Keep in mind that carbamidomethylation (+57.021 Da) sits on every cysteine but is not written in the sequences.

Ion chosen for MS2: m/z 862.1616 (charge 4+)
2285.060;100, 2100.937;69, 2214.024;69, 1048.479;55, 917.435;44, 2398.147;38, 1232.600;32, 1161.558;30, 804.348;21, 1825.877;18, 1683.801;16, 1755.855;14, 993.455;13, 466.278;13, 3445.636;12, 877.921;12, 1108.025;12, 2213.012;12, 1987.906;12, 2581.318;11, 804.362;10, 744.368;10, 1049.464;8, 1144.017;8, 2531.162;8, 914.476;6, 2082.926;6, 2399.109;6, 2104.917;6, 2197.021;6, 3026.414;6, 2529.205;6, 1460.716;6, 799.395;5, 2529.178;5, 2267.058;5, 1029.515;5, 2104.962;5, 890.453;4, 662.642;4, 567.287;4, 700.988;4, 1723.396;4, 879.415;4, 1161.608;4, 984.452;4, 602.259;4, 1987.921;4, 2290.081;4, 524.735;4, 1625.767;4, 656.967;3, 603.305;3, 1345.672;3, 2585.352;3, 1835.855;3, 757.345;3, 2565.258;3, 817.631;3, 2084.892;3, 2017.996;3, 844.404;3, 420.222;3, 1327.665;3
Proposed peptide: AGYKPGDDIMIALDCAASEFYKDGIYDYRK (0.99)
Molecular formula: C154H229N37O49S2
Calculated mass: 3444.6006 Da
Precursor error: +4.8 ppm
Matched intensity: 76%
Bonds covered: 16 of 29
From protein: Enolase (eno, A0A3M7TCH9)
Position in protein: 228-257
Taxon: Chryseobacterium nematophagum
Stretches of unproven order: G2-K4, P5-D8, S18-K22, G24-I25, Y26-D27, Y28-K30
Ions assigned:
2285.060;100 <y19>, 2100.937;69 <y17>, 2214.024;69 <y18>, 1048.479;55 <b10>, 917.435;44 <b9>, 2398.147;38 <y20>, 1232.600;32 <b12>, 1161.558;30 <b11>, 804.348;21 <b8>, 1825.877;18 <y15>, 1683.801;16 <y13>, 1755.855;14 <?>, 993.455;13 <y16++>, 466.278;13 <y3>, 3445.636;12 <?>, 877.921;12 <y14++>, 1108.025;12 <?>, 2213.012;12 <?>, 1987.906;12 <?>, 2581.318;11 <?>, 804.362;10 <?>, 744.368;10 <y5>, 1049.464;8 <?>, 1144.017;8 <?>, 2531.162;8 <?>, 914.476;6 <y7>, 2082.926;6 <y17-H2O>, 2399.109;6 <b22-H2O>, 2104.917;6 <?>, 2197.021;6 <y18-NH3>, 3026.414;6 <y26>, 2529.205;6 <?>, 1460.716;6 <b14>, 799.395;5 <?>, 2529.178;5 <y21>, 2267.058;5 <y19-H2O>, 1029.515;5 <y8>, 2104.962;5 <?>, 890.453;4 <?>, 662.642;4 <y16+++>, 567.287;4 <?>, 700.988;4 <y17+++>, 1723.396;4 <?>, 879.415;4 <?>, 1161.608;4 <?>, 984.452;4 <y16-H2O++>, 602.259;4 <?>, 1987.921;4 <?>, 2290.081;4 <?>, 524.735;4 <b10++>, 1625.767;4 <?>, 656.967;3 <?>, 603.305;3 <?>, 1345.672;3 <b13>, 2585.352;3 <?>, 1835.855;3 <?>, 757.345;3 <?>, 2565.258;3 <?>, 817.631;3 <?>, 2084.892;3 <?>, 2017.996;3 <?>, 844.404;3 <y29++++>, 420.222;3 <b4>, 1327.665;3 <b13-H2O>

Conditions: The sample analysed here came from Chryseobacterium nematophagum. Sample conditions: material: culture supernatant (secreted proteins); time: overnight culture; extract: TCA precipitation. The digesting enzyme was trypsin. Measurements were performed with timsTOF HT as the instrument.